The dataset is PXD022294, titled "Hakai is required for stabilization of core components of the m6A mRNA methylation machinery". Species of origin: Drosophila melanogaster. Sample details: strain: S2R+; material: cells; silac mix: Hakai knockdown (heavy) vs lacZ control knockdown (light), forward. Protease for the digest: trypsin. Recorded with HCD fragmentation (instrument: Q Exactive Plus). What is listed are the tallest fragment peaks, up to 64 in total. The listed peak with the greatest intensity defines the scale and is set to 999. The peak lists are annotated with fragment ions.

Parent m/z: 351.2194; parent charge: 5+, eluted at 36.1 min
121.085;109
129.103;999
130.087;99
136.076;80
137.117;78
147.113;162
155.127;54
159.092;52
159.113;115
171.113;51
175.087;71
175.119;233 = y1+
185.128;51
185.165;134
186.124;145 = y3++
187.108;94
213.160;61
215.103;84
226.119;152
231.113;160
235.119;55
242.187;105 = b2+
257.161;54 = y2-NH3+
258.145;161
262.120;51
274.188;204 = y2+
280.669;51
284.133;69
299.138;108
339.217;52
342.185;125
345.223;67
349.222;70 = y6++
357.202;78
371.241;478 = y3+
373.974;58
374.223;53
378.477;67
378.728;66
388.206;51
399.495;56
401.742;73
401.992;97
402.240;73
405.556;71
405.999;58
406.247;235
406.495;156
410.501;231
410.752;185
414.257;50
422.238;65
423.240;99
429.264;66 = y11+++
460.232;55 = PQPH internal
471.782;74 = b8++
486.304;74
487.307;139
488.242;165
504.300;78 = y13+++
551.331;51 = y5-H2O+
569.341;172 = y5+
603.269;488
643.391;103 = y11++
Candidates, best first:
#1 LKPQPHQLIKPTPVR | 0.99
Monoisotopic mass: 1751.0570 Da | Error: +2.1 ppm | Bonds covered: 8 of 14 | Source protein: CCR4-NOT transcription complex subunit 3 (Not3, Q7K126) | Organism: Drosophila melanogaster | Observed mass: 1751.061 Da